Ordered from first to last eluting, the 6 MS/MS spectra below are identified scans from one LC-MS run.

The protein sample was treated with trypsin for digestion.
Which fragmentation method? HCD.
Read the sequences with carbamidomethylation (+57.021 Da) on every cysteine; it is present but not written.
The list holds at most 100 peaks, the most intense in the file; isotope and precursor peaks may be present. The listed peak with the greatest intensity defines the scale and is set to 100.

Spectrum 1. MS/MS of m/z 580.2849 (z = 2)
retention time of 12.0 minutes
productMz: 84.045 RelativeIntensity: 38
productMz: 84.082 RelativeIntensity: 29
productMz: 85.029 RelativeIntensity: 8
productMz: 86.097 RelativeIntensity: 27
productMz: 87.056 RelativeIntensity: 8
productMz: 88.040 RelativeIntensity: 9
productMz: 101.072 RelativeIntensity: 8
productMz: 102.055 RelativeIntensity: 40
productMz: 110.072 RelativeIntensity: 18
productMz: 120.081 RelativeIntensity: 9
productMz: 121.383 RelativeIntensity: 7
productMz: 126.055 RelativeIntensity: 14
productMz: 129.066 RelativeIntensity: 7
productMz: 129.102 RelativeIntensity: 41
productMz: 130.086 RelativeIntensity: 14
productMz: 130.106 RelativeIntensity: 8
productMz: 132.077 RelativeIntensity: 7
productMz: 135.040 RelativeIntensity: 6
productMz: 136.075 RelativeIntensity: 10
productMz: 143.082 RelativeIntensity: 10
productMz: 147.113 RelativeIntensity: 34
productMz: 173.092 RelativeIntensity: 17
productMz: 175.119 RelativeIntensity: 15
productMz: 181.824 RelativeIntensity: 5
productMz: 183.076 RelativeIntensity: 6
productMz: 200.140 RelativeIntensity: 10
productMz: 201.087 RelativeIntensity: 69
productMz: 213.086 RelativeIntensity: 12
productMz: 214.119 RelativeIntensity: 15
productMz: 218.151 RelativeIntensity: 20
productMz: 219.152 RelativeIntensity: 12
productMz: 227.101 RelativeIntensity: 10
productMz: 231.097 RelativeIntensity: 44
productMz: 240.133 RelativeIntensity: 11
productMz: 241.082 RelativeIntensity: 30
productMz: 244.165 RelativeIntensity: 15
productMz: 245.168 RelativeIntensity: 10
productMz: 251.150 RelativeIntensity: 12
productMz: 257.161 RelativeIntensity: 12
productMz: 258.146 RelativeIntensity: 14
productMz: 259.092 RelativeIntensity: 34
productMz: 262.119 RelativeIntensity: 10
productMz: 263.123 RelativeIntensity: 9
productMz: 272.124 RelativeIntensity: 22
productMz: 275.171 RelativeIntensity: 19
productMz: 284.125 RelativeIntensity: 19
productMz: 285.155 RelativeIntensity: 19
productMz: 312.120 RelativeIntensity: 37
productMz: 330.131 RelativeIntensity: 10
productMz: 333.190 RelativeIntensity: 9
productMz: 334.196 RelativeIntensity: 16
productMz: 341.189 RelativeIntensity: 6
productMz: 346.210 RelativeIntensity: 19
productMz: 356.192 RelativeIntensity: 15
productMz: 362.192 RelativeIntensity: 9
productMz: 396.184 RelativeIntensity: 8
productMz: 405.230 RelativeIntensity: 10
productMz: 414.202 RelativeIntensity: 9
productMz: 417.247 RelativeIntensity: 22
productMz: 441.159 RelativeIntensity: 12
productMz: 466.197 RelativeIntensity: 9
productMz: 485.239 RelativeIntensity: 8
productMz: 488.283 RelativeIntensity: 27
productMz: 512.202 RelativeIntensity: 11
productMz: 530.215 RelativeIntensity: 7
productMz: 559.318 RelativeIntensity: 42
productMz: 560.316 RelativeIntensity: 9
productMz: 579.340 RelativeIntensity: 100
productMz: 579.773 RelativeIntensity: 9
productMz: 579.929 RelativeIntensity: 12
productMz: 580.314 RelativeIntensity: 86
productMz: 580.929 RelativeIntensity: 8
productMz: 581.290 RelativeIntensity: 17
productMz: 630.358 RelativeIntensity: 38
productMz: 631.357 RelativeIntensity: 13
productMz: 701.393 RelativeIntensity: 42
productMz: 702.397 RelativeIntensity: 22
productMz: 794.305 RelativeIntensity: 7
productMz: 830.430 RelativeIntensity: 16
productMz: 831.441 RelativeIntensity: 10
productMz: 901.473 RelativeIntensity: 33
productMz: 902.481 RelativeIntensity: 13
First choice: EEAEAAAAAAQK 0.99
Error: +3.1 ppm
Fragment ions:
- 84.045: Imm-E-H2O
- 84.082: Imm-K-NH3
- 101.072: Imm-Q
- 102.055: a1
- 129.102: y1-H2O
- 130.086: y1-NH3
- 130.106: y1-H2O isotope
- 143.082: internal-AA
- 147.113: y1
- 173.092: internal-EA-CO
- 183.076: internal-EA-H2O
- 201.087: internal-EA
- 214.119: internal-AAA
- 231.097: a2
- 241.082: b2-H2O
- 257.161: y2-H2O
- 258.146: y2-NH3
- 259.092: b2
- 272.124: internal-AEA
- 275.171: y2
- 285.155: internal-AAAA
- 312.120: b3-H2O
- 330.131: b3
- 346.210: y3
- 417.247: y4
- 441.159: b4-H2O
- 488.283: y5
- 512.202: b5-H2O
- 530.215: b5
- 559.318: y6
- 630.358: y7
- 631.357: y7 isotope
- 701.393: y8
- 702.397: y8 isotope
- 830.430: y9
- 831.441: y9 isotope
- 901.473: y10
- 902.481: y10 isotope

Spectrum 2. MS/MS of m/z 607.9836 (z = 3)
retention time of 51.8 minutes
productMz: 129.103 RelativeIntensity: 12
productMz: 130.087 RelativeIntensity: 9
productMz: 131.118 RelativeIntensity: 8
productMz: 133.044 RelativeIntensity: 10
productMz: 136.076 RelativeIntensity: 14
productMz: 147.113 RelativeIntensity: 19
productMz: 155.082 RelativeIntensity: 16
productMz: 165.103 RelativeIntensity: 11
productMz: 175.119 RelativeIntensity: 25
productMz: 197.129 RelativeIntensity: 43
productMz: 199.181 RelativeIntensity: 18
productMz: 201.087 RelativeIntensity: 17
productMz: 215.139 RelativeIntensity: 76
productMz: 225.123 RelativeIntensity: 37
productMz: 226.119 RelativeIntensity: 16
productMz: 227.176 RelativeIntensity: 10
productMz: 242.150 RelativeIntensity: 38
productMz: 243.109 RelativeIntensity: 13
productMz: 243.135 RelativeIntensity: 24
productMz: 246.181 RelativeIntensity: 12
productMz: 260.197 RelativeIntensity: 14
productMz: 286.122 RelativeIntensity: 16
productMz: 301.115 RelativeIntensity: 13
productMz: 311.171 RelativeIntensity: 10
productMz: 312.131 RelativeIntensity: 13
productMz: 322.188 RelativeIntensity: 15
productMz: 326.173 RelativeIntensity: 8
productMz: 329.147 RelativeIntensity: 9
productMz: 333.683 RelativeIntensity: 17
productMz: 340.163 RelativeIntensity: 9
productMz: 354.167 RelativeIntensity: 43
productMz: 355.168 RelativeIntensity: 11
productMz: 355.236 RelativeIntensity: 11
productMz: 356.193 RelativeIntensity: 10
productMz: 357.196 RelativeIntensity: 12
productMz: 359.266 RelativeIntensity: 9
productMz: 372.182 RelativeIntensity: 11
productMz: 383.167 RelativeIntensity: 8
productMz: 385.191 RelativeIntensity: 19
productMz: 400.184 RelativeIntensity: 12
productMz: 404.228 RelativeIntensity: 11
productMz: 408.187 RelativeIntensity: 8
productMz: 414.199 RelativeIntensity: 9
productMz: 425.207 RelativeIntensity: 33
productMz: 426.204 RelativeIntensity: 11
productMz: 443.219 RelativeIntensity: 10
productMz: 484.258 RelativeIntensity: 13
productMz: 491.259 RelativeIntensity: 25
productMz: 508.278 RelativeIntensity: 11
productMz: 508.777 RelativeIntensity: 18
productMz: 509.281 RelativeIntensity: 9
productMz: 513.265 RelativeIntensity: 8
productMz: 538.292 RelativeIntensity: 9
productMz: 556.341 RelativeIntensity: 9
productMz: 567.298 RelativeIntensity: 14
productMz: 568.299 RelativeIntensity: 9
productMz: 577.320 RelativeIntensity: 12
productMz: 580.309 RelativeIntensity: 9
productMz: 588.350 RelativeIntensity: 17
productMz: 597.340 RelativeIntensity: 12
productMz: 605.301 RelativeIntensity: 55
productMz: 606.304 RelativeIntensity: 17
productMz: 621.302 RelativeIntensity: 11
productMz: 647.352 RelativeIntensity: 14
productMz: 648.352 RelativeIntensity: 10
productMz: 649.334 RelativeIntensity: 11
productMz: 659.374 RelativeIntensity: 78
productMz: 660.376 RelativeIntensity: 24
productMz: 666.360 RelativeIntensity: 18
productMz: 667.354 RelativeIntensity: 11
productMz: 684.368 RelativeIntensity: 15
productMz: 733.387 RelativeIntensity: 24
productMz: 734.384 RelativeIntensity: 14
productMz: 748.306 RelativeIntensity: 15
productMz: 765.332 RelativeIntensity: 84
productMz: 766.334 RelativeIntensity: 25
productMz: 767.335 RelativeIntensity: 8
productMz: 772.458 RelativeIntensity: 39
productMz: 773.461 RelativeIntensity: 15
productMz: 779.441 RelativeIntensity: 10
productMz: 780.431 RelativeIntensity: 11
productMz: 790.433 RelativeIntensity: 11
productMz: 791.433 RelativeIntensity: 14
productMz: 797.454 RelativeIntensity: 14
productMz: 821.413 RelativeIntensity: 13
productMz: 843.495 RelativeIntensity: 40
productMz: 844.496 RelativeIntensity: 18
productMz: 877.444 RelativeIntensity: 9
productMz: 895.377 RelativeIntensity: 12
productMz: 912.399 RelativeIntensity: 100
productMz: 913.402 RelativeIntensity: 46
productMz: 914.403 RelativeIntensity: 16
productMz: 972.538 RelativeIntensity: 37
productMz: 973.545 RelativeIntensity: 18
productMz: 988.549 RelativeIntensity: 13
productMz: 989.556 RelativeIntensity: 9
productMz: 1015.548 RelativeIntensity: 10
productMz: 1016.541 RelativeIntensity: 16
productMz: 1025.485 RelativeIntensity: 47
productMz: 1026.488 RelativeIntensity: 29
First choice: LQINQSIIFCNSTQR 0.99
Error: +4.7 ppm
Fragment ions:
- 133.044: Imm-C(cam)
- 175.119: y1
- 225.123: b2-NH3
- 242.150: b2
- 355.236: b3
- 356.193: internal-QIN
- 383.167: y6++
- 404.228: y3
- 491.259: y4
- 580.309: b5-NH3
- 597.340: b5
- 605.301: y5
- 606.304: y5 isotope
- 666.360: b6-H2O
- 684.368: b6
- 748.306: y6-NH3
- 765.332: y6
- 766.334: y6 isotope
- 767.335: y6 2nd isotope
- 779.441: b7-H2O
- 780.431: b7-NH3
- 797.454: b7
- 895.377: y7-NH3
- 912.399: y7
- 913.402: y7 isotope
- 914.403: y7 2nd isotope
- 1025.485: y8
- 1026.488: y8 isotope

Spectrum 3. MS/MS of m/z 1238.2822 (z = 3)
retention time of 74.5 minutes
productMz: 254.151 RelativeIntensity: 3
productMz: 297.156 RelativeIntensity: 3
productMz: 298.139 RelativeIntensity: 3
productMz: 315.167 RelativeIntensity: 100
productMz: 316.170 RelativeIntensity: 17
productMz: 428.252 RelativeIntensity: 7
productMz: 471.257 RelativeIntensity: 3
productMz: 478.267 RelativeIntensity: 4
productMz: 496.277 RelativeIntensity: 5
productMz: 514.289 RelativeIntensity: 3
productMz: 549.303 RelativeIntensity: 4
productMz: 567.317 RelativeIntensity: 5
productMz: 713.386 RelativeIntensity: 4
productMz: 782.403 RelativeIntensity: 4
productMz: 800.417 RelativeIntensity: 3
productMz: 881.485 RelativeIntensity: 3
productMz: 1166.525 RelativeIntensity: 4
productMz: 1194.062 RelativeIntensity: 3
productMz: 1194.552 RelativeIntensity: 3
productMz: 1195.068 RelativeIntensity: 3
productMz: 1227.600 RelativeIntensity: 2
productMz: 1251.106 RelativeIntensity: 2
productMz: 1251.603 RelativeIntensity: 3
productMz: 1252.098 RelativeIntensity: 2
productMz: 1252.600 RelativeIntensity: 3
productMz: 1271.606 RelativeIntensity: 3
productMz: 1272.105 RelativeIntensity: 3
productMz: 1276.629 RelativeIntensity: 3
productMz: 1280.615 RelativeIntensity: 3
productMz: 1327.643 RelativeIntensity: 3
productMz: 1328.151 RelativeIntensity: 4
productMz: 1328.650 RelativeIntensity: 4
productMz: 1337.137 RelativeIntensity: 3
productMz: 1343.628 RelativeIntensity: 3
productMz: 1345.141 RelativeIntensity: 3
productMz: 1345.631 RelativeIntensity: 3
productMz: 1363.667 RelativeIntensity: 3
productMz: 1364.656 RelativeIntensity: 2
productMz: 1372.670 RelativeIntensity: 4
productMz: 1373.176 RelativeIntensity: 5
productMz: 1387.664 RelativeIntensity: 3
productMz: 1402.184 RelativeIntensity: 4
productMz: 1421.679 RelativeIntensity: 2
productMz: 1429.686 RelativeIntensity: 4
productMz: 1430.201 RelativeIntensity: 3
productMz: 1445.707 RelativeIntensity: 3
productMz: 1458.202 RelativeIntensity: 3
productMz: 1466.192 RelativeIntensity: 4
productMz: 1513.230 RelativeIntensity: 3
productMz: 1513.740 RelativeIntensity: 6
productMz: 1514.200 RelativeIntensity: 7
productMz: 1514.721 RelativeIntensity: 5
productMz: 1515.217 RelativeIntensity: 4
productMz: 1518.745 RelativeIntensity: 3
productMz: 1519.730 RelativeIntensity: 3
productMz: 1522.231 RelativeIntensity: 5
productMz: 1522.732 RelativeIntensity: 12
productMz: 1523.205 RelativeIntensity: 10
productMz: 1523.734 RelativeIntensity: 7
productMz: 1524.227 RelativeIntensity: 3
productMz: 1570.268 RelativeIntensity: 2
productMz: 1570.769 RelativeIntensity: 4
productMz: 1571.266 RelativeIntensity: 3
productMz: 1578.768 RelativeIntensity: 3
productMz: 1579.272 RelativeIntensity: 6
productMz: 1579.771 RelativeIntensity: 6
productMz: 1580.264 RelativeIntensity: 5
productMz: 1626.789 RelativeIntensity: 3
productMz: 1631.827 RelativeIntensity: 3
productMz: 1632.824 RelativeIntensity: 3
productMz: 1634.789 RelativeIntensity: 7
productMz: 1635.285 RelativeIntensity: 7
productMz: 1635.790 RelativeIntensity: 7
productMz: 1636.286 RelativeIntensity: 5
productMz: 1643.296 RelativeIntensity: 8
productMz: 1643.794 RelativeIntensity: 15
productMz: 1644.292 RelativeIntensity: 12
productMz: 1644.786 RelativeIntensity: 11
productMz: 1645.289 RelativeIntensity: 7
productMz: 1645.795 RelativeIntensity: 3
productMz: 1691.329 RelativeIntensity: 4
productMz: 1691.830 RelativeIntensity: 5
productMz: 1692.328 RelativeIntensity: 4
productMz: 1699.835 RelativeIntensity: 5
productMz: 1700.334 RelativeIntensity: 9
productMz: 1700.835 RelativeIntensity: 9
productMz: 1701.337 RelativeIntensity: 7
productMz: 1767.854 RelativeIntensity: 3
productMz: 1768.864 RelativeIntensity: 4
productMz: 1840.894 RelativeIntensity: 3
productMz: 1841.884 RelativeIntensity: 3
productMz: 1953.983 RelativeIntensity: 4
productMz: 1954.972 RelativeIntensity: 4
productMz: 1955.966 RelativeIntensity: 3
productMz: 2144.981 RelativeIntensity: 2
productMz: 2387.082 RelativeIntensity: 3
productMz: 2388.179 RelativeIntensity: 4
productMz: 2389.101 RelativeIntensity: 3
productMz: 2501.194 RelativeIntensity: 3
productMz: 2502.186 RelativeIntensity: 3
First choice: EILGTAQSVGCTIDGQHPHDIIESIANGEIEIPAQ 0.90
Error: +5.3 ppm
Fragment ions:
- 297.156: y3-H2O
- 298.139: y3-NH3
- 315.167: y3
- 316.170: y3 isotope
- 428.252: y4
- 496.277: b5-H2O
- 514.289: b5
- 567.317: b6-H2O
- 713.386: b7
- 782.403: b8-H2O
- 800.417: b8
- 881.485: b9-H2O
- 1227.600: b23-H2O++
- 1327.643: b25-H2O++
- 1328.151: b25-H2O++ isotope
- 1328.650: b25-H2O++ 2nd isotope
- 1363.667: b26-NH3++
- 1445.707: b14
- 1513.230: b29-H2O++
- 1513.740: b29-H2O++ isotope
- 1522.231: b29++
- 1522.732: b29++ isotope
- 1570.268: b30-NH3++
- 1570.769: b30-NH3++ isotope
- 1571.266: b30-NH3++ 2nd isotope
- 1578.768: b30++
- 1579.272: b30++ isotope
- 1579.771: b30++ 2nd isotope
- 1580.264: b30++ 3rd isotope
- 1634.789: b31-NH3++
- 1635.285: b31-NH3++ isotope
- 1635.790: b31-NH3++ 2nd isotope
- 1636.286: b31-NH3++ 3rd isotope
- 1643.296: b31++
- 1643.794: b31++ isotope
- 1644.292: b31++ 2nd isotope
- 1644.786: b31++ 3rd isotope
- 1691.329: b32-NH3++
- 1691.830: b32-NH3++ isotope
- 1692.328: b32-NH3++ 2nd isotope
- 1699.835: b32++
- 1700.334: b32++ isotope
- 1700.835: b32++ 2nd isotope
- 1701.337: b32++ 3rd isotope
- 1767.854: b17
- 1768.864: b17 isotope

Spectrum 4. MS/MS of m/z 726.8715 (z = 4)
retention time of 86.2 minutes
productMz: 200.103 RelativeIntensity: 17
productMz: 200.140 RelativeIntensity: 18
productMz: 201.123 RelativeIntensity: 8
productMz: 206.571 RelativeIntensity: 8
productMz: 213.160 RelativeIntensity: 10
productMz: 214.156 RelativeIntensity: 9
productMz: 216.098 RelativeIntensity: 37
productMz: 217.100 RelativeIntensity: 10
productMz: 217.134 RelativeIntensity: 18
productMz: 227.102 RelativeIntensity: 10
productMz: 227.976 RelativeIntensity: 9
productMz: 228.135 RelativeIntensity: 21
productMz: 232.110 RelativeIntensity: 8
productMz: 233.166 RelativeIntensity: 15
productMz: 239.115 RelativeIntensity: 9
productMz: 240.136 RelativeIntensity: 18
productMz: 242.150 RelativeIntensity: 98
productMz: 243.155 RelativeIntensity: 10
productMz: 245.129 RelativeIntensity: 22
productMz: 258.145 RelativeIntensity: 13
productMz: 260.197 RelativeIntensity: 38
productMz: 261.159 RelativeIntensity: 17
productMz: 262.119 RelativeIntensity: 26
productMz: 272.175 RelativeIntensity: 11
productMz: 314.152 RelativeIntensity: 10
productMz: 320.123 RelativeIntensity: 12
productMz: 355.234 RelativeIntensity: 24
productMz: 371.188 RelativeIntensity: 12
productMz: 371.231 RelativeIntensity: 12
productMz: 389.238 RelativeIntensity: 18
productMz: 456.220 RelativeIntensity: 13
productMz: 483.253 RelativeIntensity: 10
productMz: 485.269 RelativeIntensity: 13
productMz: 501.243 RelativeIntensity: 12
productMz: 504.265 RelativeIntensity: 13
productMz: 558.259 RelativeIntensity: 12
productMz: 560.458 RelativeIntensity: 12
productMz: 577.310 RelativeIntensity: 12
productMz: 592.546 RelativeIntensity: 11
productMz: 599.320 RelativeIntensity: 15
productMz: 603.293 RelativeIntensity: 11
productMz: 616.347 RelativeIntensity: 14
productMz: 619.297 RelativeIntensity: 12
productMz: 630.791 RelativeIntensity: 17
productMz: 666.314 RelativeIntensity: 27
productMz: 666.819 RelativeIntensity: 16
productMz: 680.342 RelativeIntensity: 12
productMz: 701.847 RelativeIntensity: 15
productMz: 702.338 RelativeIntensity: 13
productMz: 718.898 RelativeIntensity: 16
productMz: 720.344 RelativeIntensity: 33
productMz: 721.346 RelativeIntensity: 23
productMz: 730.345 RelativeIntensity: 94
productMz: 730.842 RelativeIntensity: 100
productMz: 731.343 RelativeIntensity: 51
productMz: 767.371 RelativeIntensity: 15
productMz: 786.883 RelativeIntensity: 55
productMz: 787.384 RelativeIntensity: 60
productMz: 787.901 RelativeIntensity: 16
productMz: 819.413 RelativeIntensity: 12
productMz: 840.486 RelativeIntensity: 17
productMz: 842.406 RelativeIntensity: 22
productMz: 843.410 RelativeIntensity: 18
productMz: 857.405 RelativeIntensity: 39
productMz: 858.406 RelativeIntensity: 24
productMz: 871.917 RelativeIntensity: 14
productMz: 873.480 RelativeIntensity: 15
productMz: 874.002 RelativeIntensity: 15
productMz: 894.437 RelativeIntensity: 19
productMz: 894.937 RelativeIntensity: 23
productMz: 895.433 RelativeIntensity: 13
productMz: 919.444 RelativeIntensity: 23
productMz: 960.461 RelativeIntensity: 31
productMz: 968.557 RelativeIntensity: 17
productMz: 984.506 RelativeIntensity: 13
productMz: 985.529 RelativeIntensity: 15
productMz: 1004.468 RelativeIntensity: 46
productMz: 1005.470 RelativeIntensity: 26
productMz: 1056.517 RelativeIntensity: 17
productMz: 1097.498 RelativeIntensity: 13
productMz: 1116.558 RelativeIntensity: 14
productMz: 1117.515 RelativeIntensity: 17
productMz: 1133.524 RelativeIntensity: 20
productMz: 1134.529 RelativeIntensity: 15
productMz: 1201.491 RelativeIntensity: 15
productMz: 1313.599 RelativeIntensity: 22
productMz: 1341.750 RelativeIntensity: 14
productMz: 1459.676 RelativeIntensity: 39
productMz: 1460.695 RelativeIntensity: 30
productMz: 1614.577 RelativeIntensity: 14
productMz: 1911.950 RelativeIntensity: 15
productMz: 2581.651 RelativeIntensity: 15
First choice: AAVLFNIGSLMSQIGAAQQFHTDDEIK 0.99
Error: +2.8 ppm
Fragment ions:
- 200.103: internal-AQ
- 200.140: internal-NI-CO
- 201.123: internal-SL
- 213.160: internal-VL
- 214.156: a3
- 216.098: internal-SQ
- 217.100: internal-SQ isotope
- 228.135: internal-NI
- 233.166: internal-LF-CO
- 239.115: internal-HT
- 240.136: internal-IGS-H2O
- 242.150: b3
- 243.155: b3 isotope
- 258.145: internal-IGS
- 260.197: y2
- 261.159: internal-LF
- 262.119: internal-FN
- 355.234: b4
- 371.231: y3-H2O
- 389.238: y3
- 504.265: y4
- 558.259: y9-NH3++
- 599.320: b6-NH3
- 616.347: b6
- 619.297: y5
- 630.791: y10++
- 666.314: y11++
- 666.819: y11++ isotope
- 701.847: y12++
- 702.338: y6-H2O
- 720.344: y6
- 721.346: y6 isotope
- 730.345: y13++
- 730.842: y13++ isotope
- 731.343: y13++ 2nd isotope
- 786.883: y14++
- 787.384: y14++ isotope
- 842.406: y15-NH3++
- 857.405: y7
- 858.406: y7 isotope
- 873.480: b9
- 894.437: y16++
- 894.937: y16++ isotope
- 895.433: y16++ 2nd isotope
- 968.557: b10-H2O
- 1004.468: y8
- 1005.470: y8 isotope
- 1313.599: y11-H2O
- 1459.676: y13

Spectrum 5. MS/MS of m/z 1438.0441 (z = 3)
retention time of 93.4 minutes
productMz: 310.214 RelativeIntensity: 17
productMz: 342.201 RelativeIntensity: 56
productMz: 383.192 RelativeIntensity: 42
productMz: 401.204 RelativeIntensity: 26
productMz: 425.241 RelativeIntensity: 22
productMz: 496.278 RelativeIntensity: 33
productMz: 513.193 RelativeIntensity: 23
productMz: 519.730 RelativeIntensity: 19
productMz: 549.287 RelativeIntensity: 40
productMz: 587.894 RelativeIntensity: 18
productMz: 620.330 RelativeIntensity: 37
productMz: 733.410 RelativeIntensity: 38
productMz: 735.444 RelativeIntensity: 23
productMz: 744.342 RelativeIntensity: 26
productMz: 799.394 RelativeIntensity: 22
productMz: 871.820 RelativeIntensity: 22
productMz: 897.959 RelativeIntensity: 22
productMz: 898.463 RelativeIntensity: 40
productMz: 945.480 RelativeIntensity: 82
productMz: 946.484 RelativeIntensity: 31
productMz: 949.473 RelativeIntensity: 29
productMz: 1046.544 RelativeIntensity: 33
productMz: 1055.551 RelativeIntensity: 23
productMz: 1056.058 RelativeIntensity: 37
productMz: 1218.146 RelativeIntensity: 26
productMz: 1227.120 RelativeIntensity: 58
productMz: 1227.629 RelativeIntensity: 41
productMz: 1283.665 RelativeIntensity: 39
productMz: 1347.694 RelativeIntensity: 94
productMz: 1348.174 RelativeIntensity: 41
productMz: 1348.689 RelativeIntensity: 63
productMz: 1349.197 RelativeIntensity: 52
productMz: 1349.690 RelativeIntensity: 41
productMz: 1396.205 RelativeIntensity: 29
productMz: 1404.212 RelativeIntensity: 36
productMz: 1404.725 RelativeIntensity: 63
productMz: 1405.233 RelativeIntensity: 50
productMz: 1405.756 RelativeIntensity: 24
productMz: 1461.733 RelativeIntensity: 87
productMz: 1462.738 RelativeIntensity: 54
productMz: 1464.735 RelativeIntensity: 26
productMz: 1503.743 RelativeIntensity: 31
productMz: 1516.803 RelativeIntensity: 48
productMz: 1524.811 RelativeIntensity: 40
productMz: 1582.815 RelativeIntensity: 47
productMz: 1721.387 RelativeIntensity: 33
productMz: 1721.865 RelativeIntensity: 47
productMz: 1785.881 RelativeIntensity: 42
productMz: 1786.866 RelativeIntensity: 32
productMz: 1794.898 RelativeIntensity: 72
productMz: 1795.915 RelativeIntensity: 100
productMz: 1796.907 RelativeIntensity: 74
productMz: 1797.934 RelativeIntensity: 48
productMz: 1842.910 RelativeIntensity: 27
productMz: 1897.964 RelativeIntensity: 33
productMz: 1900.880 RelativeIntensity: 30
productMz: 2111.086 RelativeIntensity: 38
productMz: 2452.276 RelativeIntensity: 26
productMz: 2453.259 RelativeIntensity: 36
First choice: DLLTADDGANYDQIIEINLDTLTPHVNGPFTPDLASSIDK 0.90
Error: +0.8 ppm
Fragment ions:
- 342.201: b3
- 401.204: internal-LTAD
- 425.241: b4-H2O
- 496.278: b5-H2O
- 549.287: y5
- 620.330: y6
- 733.410: y7
- 744.342: b7
- 897.959: y17++
- 898.463: y17++ isotope
- 945.480: y9
- 946.484: y9 isotope
- 1046.544: y10
- 1055.551: y20++
- 1056.058: y20++ isotope
- 1347.694: y13
- 1348.689: y13 isotope
- 1349.690: y13 2nd isotope
- 1404.212: y26++
- 1404.725: y26++ isotope
- 1405.233: y26++ 2nd isotope
- 1461.733: y14
- 1462.738: y14 isotope
- 1524.811: y28++
- 1794.898: y17
- 1795.915: y17 isotope
- 1796.907: y17 2nd isotope
- 1842.910: b17-H2O
- 2452.276: y23
- 2453.259: y23 isotope

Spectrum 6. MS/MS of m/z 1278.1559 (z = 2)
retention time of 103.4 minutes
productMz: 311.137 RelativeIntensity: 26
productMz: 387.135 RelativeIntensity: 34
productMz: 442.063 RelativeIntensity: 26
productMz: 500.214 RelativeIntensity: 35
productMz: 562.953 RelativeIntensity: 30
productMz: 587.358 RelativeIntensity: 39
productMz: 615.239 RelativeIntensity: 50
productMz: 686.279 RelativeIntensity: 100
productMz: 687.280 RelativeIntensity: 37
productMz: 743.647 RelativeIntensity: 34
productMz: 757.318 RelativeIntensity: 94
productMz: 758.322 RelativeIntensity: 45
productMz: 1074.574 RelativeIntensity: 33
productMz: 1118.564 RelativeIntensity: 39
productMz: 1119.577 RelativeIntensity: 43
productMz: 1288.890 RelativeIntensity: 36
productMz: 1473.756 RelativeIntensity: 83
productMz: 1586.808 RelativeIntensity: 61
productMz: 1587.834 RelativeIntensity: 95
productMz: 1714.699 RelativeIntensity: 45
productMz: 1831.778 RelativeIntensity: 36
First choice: [Gln->pyro-Glu]-QSGMIDAALVLNQLTCNGVLEGIR 0.90
Error: +3.5 ppm
Fragment ions:
- 387.135: b4
- 500.214: b5
- 587.358: y5
- 615.239: b6
- 686.279: b7
- 687.280: b7 isotope
- 757.318: b8
- 758.322: b8 isotope
- 1118.564: y10
- 1473.756: y13
- 1586.808: y14